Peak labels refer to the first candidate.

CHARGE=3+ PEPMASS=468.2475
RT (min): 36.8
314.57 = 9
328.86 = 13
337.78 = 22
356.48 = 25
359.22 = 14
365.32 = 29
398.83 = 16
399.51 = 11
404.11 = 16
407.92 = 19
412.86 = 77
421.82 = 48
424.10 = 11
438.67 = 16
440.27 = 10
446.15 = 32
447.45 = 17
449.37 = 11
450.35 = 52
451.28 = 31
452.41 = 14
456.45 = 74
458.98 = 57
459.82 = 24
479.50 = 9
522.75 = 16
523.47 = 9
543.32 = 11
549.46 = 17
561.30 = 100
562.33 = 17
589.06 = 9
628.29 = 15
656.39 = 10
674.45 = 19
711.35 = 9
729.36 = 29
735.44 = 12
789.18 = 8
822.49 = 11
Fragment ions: {"359.22": "y(3)", "446.15": "y(4)", "561.30": "y(5)", "674.45": "y(6)", "337.78": "y(6)²⁺", "628.29": "b(5)", "729.36": "b(6)", "365.32": "b(6)²⁺", "421.82": "b(7)²⁺", "479.50": "b(8)²⁺", "522.75": "b(9)²⁺", "543.32": "y(5)-H2O", "711.35": "b(6)-H2O", "412.86": "b(7)-H2O²⁺", "549.46": "b(10)-H2O²⁺", "562.33": "y(5) isotope"}
Best hit: VRENETLDSALR - 0.99
Calculated monoisotopic mass: 1401.7212 Da
Mass error: -0.4 ppm
Explained intensity: 49%
Backbone bonds with an ion: 5 of 11
Stretches of unproven order: V1-E5, A10-R12

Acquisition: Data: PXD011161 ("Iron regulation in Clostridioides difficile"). Source species: Clostridioides difficile 050-P50-2011. Experimental condition: material: cells (cytoplasmic proteome); genotype: wild type; treatment: high iron; dose: 15 µM iron; time: exponential growth phase; medium: Clostridium difficile minimal medium (CDMM). Proteolytic enzyme: trypsin. Acquisition: CID on LTQ Orbitrap Elite. Fragment tolerance: 0.5 m/z.